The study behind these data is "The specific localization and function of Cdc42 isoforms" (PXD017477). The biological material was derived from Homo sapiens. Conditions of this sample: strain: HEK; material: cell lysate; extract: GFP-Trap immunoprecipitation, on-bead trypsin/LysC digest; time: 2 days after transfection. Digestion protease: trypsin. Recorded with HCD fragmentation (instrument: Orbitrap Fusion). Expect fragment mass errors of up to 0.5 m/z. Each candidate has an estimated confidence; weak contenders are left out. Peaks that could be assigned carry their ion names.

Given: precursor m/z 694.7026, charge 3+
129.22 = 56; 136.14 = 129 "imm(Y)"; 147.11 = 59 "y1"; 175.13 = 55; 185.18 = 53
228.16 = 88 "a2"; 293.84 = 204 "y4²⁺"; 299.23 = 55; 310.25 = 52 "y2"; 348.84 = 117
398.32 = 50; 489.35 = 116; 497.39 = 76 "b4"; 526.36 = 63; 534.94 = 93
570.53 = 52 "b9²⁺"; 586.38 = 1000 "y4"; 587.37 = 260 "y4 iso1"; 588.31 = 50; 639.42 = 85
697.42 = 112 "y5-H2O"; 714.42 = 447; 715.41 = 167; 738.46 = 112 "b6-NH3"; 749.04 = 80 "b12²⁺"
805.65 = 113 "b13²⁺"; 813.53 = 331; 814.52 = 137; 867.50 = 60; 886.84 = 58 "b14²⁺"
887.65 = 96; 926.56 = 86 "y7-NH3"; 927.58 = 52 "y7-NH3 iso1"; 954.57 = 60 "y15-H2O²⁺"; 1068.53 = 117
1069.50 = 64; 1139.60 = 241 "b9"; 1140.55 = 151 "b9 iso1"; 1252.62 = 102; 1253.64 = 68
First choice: RVQLEELRDDLELYYK - 90%
Formula: C93H148N24O30 | Calculated mass: 2081.0793 Da | Precursor mass error: +3.2 ppm | Source protein: Conserved oligomeric Golgi complex subunit 2 (COG2, Q14746) | Location: 39-54 | Order not shown by the fragments: R1-L4, E5-D9, D10-E12